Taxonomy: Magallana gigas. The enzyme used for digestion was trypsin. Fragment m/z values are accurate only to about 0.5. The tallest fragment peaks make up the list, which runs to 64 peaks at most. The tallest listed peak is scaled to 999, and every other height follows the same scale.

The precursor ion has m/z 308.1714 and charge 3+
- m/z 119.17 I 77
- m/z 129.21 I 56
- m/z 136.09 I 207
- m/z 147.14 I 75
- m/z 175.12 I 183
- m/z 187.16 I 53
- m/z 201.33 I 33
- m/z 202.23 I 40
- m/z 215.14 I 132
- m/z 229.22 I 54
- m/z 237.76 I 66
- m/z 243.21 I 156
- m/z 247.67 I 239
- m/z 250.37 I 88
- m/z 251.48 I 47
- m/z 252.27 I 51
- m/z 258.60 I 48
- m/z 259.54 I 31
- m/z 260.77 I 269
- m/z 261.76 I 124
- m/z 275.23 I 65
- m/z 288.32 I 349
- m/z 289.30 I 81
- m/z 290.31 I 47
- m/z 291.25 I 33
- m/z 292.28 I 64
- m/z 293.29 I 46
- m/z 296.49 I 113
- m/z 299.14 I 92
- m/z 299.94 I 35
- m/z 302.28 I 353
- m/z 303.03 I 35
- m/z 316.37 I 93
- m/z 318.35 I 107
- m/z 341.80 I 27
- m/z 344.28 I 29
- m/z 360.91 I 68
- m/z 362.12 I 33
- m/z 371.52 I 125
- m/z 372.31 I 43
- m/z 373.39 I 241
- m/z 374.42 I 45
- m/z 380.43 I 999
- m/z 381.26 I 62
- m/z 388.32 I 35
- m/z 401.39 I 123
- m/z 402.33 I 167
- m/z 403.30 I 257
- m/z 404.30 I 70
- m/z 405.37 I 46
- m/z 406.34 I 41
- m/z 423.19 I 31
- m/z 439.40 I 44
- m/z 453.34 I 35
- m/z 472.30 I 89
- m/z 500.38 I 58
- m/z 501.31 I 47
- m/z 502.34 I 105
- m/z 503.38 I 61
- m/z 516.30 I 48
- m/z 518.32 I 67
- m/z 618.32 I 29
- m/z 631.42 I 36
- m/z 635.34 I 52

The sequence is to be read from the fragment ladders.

Precursor m/z 308.1714, charge 3+, neutral mass 921.492 Da.

The y ions, taken from the C-terminus, build up from water plus a proton (19.018):
y1 175.12: +156.10 = R
y2 288.32: +113.20 = L/I
y3 403.30: +114.98 = D
y4 518.32: +115.02 = D
y5 631.42: +113.10 = L/I
From the final y ion to the full peptide (MH+): 291.08 = a mass that would fit K/Q + Y

From the N-terminus, the b series, with one proton (1.007) as its origin:
b2 292.28: +291.27 = a mass that would fit K/Q + Y
b? 635.34: +343.06 = a gap, left open
Interval from the last b ion to the full peptide (MH+ less H2O): 269.15 = a mass that would fit L/I + R

So far the sequence reads [291.27]LDDLR, with masses in place of the unread parts. Any L could be I.

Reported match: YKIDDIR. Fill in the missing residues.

Gap 291.27 -> YK (291.158)
Calculated mass 921.492 Da; observed 921.492 Da.

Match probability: 99%
Matched peaks: 175.12 = y1; 288.32 = y2; 403.30 = y3; 518.32 = y4; 631.42 = y5; 316.37 = y5++; 380.43 = y6++; 292.28 = b2; 260.77 = b4++; 635.34 = b5; 318.35 = b5++; 502.34 = b4-H2O; 302.28 = prec-H2O+++; 136.09 = imm(Y); 404.30 = y3 isotope